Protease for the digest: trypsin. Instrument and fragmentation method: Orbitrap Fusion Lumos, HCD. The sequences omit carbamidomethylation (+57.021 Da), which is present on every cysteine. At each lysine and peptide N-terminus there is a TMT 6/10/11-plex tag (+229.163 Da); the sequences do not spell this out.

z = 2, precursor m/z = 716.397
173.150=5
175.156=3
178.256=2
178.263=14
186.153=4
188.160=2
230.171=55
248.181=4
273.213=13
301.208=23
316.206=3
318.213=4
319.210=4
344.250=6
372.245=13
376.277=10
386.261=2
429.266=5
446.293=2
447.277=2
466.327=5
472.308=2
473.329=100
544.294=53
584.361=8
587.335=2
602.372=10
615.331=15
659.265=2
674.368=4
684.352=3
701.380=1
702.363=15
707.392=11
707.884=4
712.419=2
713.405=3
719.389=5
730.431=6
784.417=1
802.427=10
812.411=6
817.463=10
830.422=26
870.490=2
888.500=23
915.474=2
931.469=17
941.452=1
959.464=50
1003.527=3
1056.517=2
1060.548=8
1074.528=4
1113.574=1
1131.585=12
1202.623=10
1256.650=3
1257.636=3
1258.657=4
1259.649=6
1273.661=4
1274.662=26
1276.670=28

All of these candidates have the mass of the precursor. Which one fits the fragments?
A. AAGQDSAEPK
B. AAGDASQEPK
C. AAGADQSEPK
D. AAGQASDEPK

Answer B: AAGDASQEPK. Counting the matched b and y ions gives 12 for A, 18 for B, 14 for C and 12 for D.

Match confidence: 99%
Peak identities:
ion	m/z
whole tag	230.171
a(1)	273.213
b(1)	301.208
a(2)	344.250
b(2)	372.245
y(1)	376.277
b(3)	429.266
y(2)	473.329
b(4)	544.294
y(3)-H2O	584.361
a(5)	587.335
y(3)	602.372
b(5)	615.331
a(6)	674.368
b(6)-H2O	684.352
b(6)	702.363
parent-H2O 2+	707.392
parent-NH3 2+	707.884
y(4)-H2O	712.419
y(4)-NH3	713.405
y(4)	730.431
a(7)	802.427
b(7)-H2O	812.411
y(5)	817.463
b(7)	830.422
y(6)-H2O	870.490
y(6)	888.500
a(8)	931.469
b(8)-H2O	941.452
b(8)	959.464
y(7)	1003.527
b(9)	1056.517
y(8)	1060.548
y(9)-H2O	1113.574
y(9)	1131.585